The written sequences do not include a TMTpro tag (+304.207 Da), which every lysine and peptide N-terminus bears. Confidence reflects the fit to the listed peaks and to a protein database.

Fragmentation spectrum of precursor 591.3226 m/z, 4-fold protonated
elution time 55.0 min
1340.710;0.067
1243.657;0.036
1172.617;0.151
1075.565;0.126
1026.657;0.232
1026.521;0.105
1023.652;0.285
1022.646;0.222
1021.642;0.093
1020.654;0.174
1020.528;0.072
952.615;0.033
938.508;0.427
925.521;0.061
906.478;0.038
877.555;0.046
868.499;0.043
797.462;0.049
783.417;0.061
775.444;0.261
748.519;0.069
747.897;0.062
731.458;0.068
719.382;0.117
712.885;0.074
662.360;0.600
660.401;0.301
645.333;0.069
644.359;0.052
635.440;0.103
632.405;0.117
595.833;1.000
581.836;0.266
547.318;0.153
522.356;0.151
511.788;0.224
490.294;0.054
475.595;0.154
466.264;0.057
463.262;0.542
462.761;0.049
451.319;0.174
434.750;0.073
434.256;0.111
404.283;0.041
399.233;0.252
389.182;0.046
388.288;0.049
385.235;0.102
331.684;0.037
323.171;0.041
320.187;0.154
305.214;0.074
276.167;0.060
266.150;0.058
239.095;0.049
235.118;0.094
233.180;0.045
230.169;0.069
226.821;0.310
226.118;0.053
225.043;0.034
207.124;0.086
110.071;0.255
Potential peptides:
* GQGLHAGPPAPHYLPQYVR: high, 99%
Modifications: only the fixed ones
Error: -2.3 ppm
Intensity explained: 64%
Protein's organism: Bdellovibrio bacteriovorus
Observed mass: 2361.261 Da
Fragment matches:
110.07: H immonium
207.12: int. PH-CO
226.12: int. PQ
235.12: int. PH
266.15: int. PPA
305.21: cleaved tag
323.17: y5-NH3++
331.68: y5++
389.18: int. PQY
399.23: b5++
434.75: b6++
463.26: b7++
475.60: b12+++
490.29: b2
511.79: b8++
547.32: b3
595.83: b10++
632.41: a4
644.36: b11++
645.33: y5-NH3
660.40: b4
662.36: y5
712.89: b12++
719.38: y12++
747.90: y13++
775.44: y6
783.42: y14++
797.46: b5
868.50: b6
925.52: b7
938.51: y7
1075.57: y8
1172.62: y9
1243.66: y10
1340.71: y11

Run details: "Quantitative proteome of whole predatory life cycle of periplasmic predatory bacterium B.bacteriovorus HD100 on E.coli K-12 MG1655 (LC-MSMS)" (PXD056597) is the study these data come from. The origin of the sample is Bdellovibrio bacteriovorus HD100. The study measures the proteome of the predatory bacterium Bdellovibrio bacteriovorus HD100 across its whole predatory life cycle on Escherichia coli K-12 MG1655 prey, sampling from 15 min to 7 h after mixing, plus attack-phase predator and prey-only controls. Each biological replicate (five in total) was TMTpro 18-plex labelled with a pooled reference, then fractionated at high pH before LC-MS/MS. Sample conditions: strain: HD100 and K-12 MG1655; material: cell pellet; genotype: wild type; medium: Ca/HEPES buffer. Digest: trypsin. Acquired on Orbitrap Fusion Lumos.